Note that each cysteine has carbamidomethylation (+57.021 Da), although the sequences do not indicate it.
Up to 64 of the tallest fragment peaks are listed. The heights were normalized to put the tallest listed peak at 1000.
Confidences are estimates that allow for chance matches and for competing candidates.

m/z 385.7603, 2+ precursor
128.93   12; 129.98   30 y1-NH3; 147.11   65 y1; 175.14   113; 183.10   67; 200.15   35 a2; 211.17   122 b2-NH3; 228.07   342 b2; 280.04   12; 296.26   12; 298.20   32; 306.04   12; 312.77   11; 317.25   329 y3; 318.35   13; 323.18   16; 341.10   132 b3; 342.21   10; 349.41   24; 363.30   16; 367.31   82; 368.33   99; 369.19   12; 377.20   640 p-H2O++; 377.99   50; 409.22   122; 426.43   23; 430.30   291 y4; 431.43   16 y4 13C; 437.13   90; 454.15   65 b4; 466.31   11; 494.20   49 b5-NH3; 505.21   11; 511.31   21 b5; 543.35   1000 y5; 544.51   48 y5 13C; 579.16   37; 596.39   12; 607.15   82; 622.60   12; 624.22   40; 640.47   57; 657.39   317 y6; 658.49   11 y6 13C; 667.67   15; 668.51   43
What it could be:
#1 LNLLGIK (0.99)
Mods: none; Formula: C36H67N9O9; Error: -0.2 ppm; Share of listed intensity explained: 75%; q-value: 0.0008; Protein match: T-complex protein 1 subunit eta (OsJ_22426, Q655B2); Precursor neutral mass: 769.506 Da

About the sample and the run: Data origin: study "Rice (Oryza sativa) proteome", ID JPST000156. The sample comes from Oryza sativa. Tryptic digests of cultured rice cell proteins, optionally fractionated by SCX or IEF; nanoLC-MS/MS on an LTQ Orbitrap hybrid ion trap-orbitrap. Sample details: material: undifferentiated cultured cells; extract: tryptic digest. Protease: trypsin. The spectra were recorded on LTQ Orbitrap. Low-resolution MS/MS; allow 0.5 m/z on fragment masses.